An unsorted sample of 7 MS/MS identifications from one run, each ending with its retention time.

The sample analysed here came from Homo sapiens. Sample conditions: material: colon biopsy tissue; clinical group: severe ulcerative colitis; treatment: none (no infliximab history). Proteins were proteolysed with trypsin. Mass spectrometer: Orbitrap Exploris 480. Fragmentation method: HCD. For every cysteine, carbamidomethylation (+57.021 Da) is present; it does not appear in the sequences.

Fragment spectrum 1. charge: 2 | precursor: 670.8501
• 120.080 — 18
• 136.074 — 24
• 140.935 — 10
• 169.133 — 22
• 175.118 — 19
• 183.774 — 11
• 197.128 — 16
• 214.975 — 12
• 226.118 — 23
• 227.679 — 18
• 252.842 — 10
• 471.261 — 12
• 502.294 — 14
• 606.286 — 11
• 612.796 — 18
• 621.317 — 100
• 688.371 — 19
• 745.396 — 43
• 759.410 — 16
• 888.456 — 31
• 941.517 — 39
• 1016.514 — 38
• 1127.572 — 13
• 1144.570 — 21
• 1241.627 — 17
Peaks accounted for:
y1 +R: 175.12
y4 +VVE: 502.29
y5 +W: 688.37
y6 +A: 759.41
y7 +E: 888.46
y8 +Q: 1016.51
y9 +Q: 1144.57
y10 +P: 1241.63
y10(2+): 621.32
b2 +VP: 197.13
y10-NH3(2+): 612.80
a2: 169.13
internal-PQ: 226.12
Rank 1: VPQQEAWVVER - 0.99
Eluted at 78.6 min

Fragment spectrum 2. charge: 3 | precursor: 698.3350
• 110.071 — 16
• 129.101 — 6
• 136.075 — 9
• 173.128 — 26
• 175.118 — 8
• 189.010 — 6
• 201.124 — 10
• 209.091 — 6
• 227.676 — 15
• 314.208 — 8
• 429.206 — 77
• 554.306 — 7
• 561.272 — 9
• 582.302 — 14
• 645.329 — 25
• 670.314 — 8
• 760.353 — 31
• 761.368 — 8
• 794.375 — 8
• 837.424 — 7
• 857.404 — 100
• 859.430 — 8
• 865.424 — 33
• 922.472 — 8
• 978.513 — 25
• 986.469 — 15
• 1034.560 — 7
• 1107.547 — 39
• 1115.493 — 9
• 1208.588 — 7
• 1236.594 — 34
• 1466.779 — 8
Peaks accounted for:
y5: 645.33
y6 +D: 760.35
y7 +P: 857.40
y7(2+): 429.21
y8 +E: 986.47
y9 +E: 1115.49
b2 +SL: 201.12
b3 +L: 314.21
b5 +MH: 582.30
b7 +PD: 794.38
b8 +A: 865.42
b9 +L: 978.51
b10 +E: 1107.55
b11 +E: 1236.59
a2: 173.13
a5: 554.31
a8: 837.42
a11: 1208.59
imm. H: 110.07
Rank 1: SLLMHPDALEEPDDQNRI - 0.99
Eluted at 51.5 min

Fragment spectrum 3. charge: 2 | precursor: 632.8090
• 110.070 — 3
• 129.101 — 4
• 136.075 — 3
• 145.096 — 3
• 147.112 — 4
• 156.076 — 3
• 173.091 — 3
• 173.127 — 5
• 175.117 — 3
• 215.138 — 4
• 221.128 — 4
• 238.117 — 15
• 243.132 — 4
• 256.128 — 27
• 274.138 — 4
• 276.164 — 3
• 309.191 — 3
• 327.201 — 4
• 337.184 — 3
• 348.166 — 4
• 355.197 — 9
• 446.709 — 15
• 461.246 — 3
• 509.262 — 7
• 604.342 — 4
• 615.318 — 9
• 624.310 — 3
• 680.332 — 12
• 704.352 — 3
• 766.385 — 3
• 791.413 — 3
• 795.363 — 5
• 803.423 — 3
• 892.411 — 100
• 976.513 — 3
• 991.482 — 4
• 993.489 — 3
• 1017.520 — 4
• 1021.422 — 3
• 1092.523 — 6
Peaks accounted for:
y1 +R: 175.12
y2 +T: 276.16
y5 +FQE: 680.33
y6 +D: 795.36
y7 +P: 892.41
y7(2+): 446.71
y8 +V: 991.48
y9 +T: 1092.52
b2 +AT: 173.09
b3 +T: 274.14
b3-H2O: 256.13
b4-H2O: 355.20
a2: 145.10
Rank 1: ATTVPDFQETR - 0.99
Eluted at 27.0 min

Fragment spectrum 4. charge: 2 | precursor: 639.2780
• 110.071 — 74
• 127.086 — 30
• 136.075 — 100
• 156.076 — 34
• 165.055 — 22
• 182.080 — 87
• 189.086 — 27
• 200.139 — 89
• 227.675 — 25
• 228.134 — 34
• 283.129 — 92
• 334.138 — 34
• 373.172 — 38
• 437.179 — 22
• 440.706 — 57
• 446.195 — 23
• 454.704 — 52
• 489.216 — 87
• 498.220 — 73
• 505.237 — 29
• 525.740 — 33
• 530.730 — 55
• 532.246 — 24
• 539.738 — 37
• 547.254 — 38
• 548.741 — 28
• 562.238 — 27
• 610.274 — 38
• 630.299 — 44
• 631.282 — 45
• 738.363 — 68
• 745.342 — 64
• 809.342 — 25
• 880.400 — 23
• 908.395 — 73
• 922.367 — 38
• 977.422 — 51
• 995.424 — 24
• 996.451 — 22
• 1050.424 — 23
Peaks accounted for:
y1 +Y: 182.08
y2 +T: 283.13
y7: 922.37
y8 +Q: 1050.42
b2 +NL: 228.13
b5 +QHH: 630.30
b6 +D: 745.34
b6(2+): 373.17
b7 +Y: 908.40
b7(2+): 454.70
b8 +S: 995.42
b8(2+): 498.22
b9(2+) +T: 548.74
b7-NH3(2+): 446.20
b8-H2O: 977.42
b8-H2O(2+): 489.22
b9-H2O(2+): 539.74
a2: 200.14
a7: 880.40
internal-ST: 189.09
imm. H: 110.07
imm. Y: 136.08
Rank 1: NLQHHDYSTY - 0.99
Eluted at 9.7 min

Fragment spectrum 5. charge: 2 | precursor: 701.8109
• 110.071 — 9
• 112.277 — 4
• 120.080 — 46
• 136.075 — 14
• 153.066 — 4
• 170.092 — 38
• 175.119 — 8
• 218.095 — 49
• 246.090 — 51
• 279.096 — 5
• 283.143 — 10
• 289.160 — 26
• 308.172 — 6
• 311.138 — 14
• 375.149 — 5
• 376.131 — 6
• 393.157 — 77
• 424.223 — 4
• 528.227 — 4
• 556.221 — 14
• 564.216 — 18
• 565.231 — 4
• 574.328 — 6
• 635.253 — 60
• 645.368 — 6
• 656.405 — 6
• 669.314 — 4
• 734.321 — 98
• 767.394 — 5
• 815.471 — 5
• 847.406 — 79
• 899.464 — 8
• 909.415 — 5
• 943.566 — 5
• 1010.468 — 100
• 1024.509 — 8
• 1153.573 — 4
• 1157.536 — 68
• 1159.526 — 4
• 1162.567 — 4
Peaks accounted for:
y1 +R: 175.12
y2 +N: 289.16
y4 +CD: 564.22
y5 +A: 635.25
y6 +V: 734.32
y7 +I: 847.41
y8 +Y: 1010.47
y9 +F: 1157.54
b2 +NM: 246.09
b3 +F: 393.16
b4 +Y: 556.22
b3-H2O: 375.15
b3-NH3: 376.13
a2: 218.10
a4: 528.23
internal-FY-CO: 283.14
internal-FY: 311.14
internal-FYI: 424.22
imm. F: 120.08
imm. Y: 136.08
Rank 1: NMFYIVACDNR - 0.99
Eluted at 54.3 min

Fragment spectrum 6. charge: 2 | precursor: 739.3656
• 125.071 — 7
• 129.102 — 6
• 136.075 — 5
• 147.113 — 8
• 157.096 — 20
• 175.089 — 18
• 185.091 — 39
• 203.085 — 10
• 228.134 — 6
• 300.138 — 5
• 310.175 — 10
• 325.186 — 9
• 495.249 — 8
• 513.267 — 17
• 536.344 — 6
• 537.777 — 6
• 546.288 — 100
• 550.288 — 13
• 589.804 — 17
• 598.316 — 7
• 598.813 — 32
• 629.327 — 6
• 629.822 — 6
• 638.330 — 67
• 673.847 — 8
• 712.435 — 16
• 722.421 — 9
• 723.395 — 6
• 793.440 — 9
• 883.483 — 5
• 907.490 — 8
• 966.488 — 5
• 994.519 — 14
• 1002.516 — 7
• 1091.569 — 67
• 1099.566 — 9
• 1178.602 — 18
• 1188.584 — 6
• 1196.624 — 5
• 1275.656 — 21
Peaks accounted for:
y1 +K: 147.11
y2 +Y: 310.18
y4 +LL: 536.34
y7 +GAE: 793.44
y8 +N: 907.49
y9 +S: 994.52
y10 +P: 1091.57
y10(2+): 546.29
y11 +S: 1178.60
y11(2+): 589.80
y12 +P: 1275.66
y12(2+): 638.33
y13(2+) +A: 673.85
b2 +MA: 203.09
b3 +P: 300.14
y1-H2O: 129.10
y10-NH3(2+): 537.78
y12-H2O(2+): 629.33
y12-NH3(2+): 629.82
a2: 175.09
internal-PS-CO: 157.10
internal-PS: 185.09
imm. Y: 136.08
Rank 1: MAPSPSNGAELLYK - 0.99
Eluted at 40.7 min

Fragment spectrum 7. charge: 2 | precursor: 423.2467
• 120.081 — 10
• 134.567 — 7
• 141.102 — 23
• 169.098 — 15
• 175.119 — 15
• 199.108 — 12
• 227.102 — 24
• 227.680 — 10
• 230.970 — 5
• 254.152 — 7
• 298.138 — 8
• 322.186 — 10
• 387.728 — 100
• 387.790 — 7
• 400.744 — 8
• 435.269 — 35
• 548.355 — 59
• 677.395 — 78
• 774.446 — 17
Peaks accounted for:
y1 +R: 175.12
y2 +F: 322.19
y3 +L: 435.27
y4 +L: 548.36
y5 +E: 677.40
y6 +P: 774.45
y6(2+): 387.73
b2 +AP: 169.10
b3 +E: 298.14
a2: 141.10
internal-PE-CO: 199.11
internal-PE: 227.10
imm. F: 120.08
Rank 1: APELLFR - 0.99
Eluted at 45.5 min